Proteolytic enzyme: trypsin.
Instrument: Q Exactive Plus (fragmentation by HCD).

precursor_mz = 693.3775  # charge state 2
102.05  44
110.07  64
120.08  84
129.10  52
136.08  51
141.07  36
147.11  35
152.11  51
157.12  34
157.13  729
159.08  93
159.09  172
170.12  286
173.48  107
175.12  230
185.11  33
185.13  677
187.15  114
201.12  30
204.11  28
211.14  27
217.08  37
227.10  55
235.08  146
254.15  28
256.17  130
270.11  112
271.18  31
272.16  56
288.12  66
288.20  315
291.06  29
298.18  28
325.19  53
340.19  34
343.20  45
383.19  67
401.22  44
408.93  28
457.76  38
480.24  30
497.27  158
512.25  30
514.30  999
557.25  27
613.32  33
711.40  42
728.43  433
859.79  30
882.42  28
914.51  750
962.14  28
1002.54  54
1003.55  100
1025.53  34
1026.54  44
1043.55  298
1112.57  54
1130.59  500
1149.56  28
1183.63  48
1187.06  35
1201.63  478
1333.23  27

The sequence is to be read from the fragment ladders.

For precursor m/z 693.3775 and charge 2+: neutral mass 1384.740 Da.

For the y series, read from the C-terminus and start from water plus a proton (19.018):
y1 175.12: +156.10 = R
y2 288.20: +113.08 = L/I
y4 514.30: +226.10 = a mass that would fit E + P
y? 728.43: +214.13 = a mass that would fit L/I + T
y? 914.51: +186.08 = W
y? 1043.55: +129.04 = E
y? 1130.59: +87.04 = S
y? 1201.63: +71.04 = A
The last y ion falls 184.12 short of MH+, which corresponds to a mass that would fit A + L/I

b ions in order from the N-terminus, measured from a proton (1.007):
b2 185.13: +184.12 = a mass that would fit A + L/I
b3 256.17: +71.04 = A
b4 343.20: +87.03 = S

From these steps alone: [184.12 Da]ASEW[214.13 Da][226.10 Da]LR. L stands for leucine or isoleucine, which have the same mass.

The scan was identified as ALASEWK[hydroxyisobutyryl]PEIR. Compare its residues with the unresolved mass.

Gap 184.12 -> AL (184.121)
Gap 214.13 -> K[hydroxyisobutyryl] (214.132)
Gap 226.10 -> PE (226.095)
The peptide's calculated mass is 1384.735 Da.

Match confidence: strong
Interpreted peaks: y1 = 175.12, y2 = 288.20, y4 = 514.30, y5 = 728.43, y6 = 914.51, y6²⁺ = 457.76, y7 = 1043.55, y8 = 1130.59, y9 = 1201.63, b2 = 185.13, b3 = 256.17, b4 = 343.20, y2-NH3 = 271.18, y4-NH3 = 497.27, y5-NH3 = 711.40, y8-H2O = 1112.57, b4-H2O = 325.19, a2 = 157.13, int(AS-H2O) = 141.07, int(AS) = 159.08, int(SE) = 217.08, int(PE) = 227.10, int(LAS-H2O) = 254.15, int(ASE-H2O) = 270.11, int(LAS) = 272.16, int(ASE) = 288.12, int(PEI) = 340.19, int(WK[hydroxyisobutyryl]) = 401.22, Imm-E = 102.05, Imm-W = 159.09